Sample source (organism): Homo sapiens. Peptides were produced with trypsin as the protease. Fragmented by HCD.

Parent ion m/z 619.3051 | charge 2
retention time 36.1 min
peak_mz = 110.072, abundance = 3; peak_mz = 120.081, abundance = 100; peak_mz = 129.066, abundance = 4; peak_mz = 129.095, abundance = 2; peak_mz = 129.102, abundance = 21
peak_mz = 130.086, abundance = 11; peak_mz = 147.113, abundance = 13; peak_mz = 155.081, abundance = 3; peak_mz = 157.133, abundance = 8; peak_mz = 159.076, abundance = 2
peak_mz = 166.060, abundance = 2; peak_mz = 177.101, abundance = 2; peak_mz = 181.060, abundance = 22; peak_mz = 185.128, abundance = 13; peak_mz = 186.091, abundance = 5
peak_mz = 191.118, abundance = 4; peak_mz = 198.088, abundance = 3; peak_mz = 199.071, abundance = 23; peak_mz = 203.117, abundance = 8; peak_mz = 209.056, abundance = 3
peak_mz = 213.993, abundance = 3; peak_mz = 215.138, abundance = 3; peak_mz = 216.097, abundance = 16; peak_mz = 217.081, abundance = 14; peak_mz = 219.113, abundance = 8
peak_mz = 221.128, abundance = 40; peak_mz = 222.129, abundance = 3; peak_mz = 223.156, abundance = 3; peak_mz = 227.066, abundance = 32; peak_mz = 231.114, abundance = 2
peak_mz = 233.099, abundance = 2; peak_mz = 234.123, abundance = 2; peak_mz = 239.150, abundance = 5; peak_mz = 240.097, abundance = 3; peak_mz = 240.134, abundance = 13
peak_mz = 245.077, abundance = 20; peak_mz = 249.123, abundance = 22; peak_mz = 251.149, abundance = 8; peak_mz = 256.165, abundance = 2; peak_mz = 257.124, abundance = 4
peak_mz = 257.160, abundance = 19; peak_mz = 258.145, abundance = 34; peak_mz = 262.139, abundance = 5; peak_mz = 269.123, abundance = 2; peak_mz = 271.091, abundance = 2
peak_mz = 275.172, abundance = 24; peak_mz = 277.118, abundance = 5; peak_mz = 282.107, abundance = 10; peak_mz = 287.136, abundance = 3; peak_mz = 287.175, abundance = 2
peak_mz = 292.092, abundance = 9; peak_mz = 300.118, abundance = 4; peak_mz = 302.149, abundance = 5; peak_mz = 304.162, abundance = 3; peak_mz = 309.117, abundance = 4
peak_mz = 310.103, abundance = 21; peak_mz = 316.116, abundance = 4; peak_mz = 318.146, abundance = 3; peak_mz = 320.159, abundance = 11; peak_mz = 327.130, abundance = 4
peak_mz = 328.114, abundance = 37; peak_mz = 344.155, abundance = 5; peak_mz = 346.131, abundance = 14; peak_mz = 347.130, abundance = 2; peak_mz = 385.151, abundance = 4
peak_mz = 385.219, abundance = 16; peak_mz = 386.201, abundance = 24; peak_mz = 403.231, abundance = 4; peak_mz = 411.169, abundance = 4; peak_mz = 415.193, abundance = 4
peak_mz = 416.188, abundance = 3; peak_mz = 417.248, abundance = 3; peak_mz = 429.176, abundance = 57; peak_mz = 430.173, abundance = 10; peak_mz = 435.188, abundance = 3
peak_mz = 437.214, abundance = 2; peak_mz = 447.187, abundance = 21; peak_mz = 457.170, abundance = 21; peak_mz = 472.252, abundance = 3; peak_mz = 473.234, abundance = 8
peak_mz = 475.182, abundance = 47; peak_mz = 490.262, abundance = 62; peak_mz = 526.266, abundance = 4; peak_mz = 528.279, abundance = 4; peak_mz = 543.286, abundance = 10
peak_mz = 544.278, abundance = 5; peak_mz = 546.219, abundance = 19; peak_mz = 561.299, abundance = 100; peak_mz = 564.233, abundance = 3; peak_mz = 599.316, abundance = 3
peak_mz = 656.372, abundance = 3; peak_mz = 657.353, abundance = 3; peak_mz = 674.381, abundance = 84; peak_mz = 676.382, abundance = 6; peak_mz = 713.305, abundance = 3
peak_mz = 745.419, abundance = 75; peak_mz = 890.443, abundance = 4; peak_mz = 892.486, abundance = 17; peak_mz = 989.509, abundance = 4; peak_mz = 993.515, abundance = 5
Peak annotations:
147.113  y1
275.172  y2
403.231  y3
490.262  y4
561.299  y5
674.381  y6
745.419  y7
892.486  y8
245.077  b2
564.233  b5
129.102  y1-18
130.086  y1-17
257.160  y2-18
258.145  y2-17
385.219  y3-18
386.201  y3-17
472.252  y4-18
473.234  y4-17
543.286  y5-18
544.278  y5-17
656.372  y6-18
657.353  y6-17
227.066  b2-18
328.114  b3-18
475.182  b4-18
546.219  b5-18
217.081  a2
157.133  internal AL-28
159.076  internal AS
185.128  internal AL
191.118  internal FA-28
198.088  internal SQ-18
216.097  internal SQ
219.113  internal FA
221.128  internal TF-28
231.114  internal TF-18
249.123  internal TF
256.165  internal ALA
257.124  internal QQ
269.123  internal ASQ-18
287.136  internal ASQ
302.149  internal TFA-18
320.159  internal TFA
344.155  internal SQQ
415.193  internal ASQQ
435.188  internal DTFA
120.081  immonium F
ID: Q[Deamidated]DTFALASQQK (confidence 0.99)
Elemental formula: C53H84N14O20
Precursor mass error: -2.4 ppm
Bonds covered: 9 of 10
Organism: Homo sapiens
Observed mass: 1236.596 Da
Order not fixed by the main ion series: Q1-D2